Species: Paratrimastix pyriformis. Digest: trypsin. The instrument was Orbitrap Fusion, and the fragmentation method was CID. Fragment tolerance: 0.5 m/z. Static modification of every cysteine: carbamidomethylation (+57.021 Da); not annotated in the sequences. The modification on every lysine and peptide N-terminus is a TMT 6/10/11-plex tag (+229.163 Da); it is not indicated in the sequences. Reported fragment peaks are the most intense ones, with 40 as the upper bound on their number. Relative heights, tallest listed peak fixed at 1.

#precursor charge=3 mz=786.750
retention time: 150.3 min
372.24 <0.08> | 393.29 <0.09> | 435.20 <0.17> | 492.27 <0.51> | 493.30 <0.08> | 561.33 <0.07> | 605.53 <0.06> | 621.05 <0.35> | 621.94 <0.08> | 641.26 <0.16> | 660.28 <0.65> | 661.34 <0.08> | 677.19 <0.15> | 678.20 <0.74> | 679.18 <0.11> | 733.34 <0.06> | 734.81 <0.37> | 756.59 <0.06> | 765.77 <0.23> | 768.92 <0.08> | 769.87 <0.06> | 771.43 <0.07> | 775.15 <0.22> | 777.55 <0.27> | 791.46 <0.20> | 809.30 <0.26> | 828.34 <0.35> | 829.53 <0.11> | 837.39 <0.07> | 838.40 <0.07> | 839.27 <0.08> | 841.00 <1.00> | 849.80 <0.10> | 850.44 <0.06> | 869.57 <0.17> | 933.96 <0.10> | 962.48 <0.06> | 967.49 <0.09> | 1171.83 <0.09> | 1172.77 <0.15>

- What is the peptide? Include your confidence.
  YPAVPAPWELDLVGEGPYR
Conf.: confident

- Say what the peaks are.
  y3 435.20, y4 492.27, y6 678.20, y7 777.55, y13++ 765.77, y15++ 849.80, b1 393.29, b3 561.33, b4 660.28, b6 828.34, b10++ 677.19, b11++ 734.81, b12++ 791.46, b13++ 841.00, b14++ 869.57, b15++ 933.96, b16++ 962.48, b9++ or y5 621.05, y4 13C 493.30, b4 13C 661.34, y6 13C 679.18, b6 13C 829.53

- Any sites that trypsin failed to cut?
  No site was missed.

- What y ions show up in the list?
  y3, y4, y6, y7, y13 and y15.

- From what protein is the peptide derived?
  Uncharacterized protein (PAPYR_8395, A0ABQ8UAM8), residues 400 to 418.

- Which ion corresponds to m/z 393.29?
  The signal at m/z 393.29 corresponds to b1, namely the first residue (Y), charge 1+.